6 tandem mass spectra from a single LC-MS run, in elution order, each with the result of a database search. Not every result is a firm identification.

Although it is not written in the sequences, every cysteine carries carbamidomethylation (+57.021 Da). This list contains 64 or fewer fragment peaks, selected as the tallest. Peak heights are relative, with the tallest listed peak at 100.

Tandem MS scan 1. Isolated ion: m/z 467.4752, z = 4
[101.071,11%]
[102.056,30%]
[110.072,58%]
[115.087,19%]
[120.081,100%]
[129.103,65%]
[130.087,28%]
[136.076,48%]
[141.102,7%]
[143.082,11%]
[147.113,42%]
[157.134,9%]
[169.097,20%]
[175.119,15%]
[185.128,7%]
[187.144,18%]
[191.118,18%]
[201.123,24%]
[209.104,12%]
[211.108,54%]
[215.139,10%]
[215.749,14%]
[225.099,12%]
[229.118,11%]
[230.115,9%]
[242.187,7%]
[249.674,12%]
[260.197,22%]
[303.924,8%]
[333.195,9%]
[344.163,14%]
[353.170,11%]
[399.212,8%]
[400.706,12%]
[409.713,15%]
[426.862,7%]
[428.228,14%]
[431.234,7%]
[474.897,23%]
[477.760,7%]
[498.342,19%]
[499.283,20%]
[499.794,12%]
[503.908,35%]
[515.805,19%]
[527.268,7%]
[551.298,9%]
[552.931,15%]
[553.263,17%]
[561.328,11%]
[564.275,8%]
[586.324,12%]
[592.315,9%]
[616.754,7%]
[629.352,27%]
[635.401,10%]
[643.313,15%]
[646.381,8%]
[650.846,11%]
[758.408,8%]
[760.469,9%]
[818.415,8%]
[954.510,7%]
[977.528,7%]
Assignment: LN[Ammonia-loss]FSHGTHEYHAETIK (prob. 75%); alternatively anything else (prob. 25%)
Explained peaks:
102.056  imm. E
110.072  imm. H
120.081  imm. F
129.103  y1-H2O
130.087  y1-NH3
136.076  imm. Y
147.113  y1
187.144  int(TI-CO)
209.104  int(HA)
211.108  b2
215.139  int(TI)
225.099  int(SH)
242.187  y2-H2O
260.197  y2
474.897  y12³⁺
503.908  y13³⁺
552.931  y14³⁺
553.263  y14³⁺+i
561.328  y5
564.275  y9²⁺
643.313  y11²⁺

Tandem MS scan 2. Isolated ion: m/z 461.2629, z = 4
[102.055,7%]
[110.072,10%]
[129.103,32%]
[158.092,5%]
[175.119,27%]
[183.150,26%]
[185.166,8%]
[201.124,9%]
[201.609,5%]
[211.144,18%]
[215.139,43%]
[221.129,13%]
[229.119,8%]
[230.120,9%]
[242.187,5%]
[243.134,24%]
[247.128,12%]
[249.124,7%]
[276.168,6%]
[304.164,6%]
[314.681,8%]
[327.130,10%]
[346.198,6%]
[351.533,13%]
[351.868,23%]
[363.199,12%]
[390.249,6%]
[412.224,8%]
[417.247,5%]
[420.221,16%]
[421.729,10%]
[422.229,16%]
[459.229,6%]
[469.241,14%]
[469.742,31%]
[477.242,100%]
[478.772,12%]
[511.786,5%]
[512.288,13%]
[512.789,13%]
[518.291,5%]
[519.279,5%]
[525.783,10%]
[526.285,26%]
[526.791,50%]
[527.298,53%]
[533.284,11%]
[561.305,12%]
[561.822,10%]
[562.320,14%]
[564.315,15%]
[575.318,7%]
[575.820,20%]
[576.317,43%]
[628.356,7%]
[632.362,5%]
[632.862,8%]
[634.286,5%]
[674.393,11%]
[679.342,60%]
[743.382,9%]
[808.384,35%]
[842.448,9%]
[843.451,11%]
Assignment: MDKAKIHDIVLVGGSTR selected as M+2 (prob. 90%)
Modifications: none
Cleavages seen: 6 of 16
Explained peaks:
110.072  imm. H
158.092  y1-NH3
175.119  y1
201.609  y4-H2O²⁺
230.120  y5-H2O²⁺
276.168  y2
363.199  y3
420.221  y4
459.229  y5-H2O
477.242  y5
576.317  y6
632.862  b11²⁺

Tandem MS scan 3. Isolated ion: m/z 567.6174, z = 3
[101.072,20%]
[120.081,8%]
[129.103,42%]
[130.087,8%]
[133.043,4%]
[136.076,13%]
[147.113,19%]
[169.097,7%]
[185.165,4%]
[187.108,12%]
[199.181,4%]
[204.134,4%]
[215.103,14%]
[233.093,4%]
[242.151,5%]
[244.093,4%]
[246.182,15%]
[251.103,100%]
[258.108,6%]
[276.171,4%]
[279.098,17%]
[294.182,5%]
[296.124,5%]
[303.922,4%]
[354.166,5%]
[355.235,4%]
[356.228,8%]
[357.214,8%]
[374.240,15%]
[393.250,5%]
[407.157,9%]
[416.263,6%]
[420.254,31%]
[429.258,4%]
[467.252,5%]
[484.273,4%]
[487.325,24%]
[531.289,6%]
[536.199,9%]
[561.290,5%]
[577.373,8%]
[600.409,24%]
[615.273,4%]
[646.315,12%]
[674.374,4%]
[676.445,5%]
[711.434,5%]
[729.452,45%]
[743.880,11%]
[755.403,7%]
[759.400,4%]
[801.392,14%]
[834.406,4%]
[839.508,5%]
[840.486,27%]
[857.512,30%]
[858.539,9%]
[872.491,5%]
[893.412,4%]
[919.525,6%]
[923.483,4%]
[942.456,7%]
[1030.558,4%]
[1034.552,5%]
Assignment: VDVERDN[Deamidated]LIDDLQR (prob. 85%); alternatively anything else (prob. 15%)
Modifications: deamidation on N7
Mass error: -4.3 ppm
Cleavages seen: 7 of 13
Explained peaks:
101.072  imm. Q
187.108  a2
215.103  b2
416.263  y3
531.289  y4
646.315  y5
743.880  y12²⁺
759.400  y6
801.392  y13²⁺
872.491  y7
942.456  b8

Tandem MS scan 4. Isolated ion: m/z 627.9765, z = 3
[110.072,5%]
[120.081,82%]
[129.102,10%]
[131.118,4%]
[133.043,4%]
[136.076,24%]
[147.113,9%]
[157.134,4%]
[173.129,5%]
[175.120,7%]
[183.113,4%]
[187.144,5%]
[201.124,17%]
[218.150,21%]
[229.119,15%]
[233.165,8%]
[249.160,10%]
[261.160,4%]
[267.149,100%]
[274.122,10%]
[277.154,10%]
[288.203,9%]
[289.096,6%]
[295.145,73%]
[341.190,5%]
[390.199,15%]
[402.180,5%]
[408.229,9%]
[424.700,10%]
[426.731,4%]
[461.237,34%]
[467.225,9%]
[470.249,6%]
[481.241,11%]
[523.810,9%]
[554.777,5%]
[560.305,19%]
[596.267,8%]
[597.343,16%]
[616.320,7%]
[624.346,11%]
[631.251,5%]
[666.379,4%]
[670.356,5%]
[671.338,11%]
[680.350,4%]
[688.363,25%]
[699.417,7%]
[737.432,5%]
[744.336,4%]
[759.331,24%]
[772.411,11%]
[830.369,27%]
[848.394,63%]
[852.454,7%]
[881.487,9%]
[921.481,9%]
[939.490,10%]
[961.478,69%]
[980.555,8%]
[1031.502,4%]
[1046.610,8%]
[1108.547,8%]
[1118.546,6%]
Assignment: IDLGTTYSCVGVFQHGK (prob. 85%); alternatively anything else (prob. 15%)
Modifications: only the fixed ones
Mass error: -0.8 ppm
Cleavages seen: 7 of 16
Explained peaks:
110.072  imm. H
120.081  imm. F
129.102  y1-H2O
133.043  imm. C(cam)
136.076  imm. Y
147.113  y1
201.124  a2
229.119  b2
341.190  y3
616.320  y5
772.411  y7
1031.502  y9
1118.546  y10

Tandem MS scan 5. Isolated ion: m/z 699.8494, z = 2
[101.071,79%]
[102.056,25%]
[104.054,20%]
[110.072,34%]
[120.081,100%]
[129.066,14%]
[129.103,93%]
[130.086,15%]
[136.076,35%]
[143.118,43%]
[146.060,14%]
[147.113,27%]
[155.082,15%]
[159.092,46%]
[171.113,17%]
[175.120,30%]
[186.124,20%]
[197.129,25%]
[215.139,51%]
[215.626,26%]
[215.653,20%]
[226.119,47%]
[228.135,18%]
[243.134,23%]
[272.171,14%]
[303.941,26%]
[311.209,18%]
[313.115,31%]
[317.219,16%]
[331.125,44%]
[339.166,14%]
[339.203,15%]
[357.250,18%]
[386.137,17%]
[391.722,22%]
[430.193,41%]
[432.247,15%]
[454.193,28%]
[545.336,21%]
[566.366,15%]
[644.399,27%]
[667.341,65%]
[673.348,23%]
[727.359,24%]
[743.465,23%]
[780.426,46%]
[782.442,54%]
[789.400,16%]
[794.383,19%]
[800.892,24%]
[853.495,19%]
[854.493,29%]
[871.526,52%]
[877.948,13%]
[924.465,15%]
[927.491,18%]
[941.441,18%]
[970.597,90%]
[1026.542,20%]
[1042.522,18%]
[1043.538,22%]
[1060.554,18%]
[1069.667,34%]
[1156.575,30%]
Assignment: ELNDFISYLQ[Deamidated]R (prob. 95%)
Modifications: deamidation on Q10
Mass error: +1.1 ppm
Cleavages seen: 6 of 10
Explained peaks:
102.056  a1
120.081  imm. F
136.076  imm. Y
175.120  y1
215.139  a2
243.134  b2
339.166  b3-H2O
454.193  b4-H2O
667.341  y5
780.426  y6
927.491  y7
1042.522  y8
1156.575  y9

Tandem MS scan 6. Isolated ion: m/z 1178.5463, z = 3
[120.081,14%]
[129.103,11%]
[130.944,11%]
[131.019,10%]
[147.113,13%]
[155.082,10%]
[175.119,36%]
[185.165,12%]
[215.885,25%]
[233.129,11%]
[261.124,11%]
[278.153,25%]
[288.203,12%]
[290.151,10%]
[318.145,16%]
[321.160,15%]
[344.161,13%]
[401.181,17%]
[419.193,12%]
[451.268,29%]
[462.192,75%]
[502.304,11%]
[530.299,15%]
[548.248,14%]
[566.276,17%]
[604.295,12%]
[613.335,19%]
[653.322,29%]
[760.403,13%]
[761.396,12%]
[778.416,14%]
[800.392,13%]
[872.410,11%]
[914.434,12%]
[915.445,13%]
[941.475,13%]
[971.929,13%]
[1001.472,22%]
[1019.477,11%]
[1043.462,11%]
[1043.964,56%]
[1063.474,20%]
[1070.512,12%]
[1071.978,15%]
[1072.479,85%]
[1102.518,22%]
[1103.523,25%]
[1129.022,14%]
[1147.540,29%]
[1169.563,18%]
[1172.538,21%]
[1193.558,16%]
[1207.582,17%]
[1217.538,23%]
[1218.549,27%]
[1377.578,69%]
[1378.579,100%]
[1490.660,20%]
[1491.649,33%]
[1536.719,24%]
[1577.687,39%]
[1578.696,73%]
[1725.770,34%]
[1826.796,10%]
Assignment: FRCP[Oxidation]EALFQ[Ammonia-loss]PSFLGMESCGIHETTFNSIMK (prob. 40%); alternatively anything else (prob. 60%)
Explained peaks:
120.081  imm. F
129.103  y1-H2O
147.113  y1
261.124  y2-NH3
278.153  y2
604.295  y10²⁺
872.410  b7-H2O
941.475  y8
1019.477  b8-H2O
1070.512  y9
1172.538  p-H2O³⁺
1193.558  y21²⁺
1207.582  y10

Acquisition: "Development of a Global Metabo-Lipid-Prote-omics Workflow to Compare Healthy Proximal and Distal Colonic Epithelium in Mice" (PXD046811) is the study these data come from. The sample was prepared from Mus musculus. Sample details: genotype: wild type; health: healthy. The digestion used trypsin. The instrument in this experiment was Q Exactive HF-X; ions were fragmented by HCD.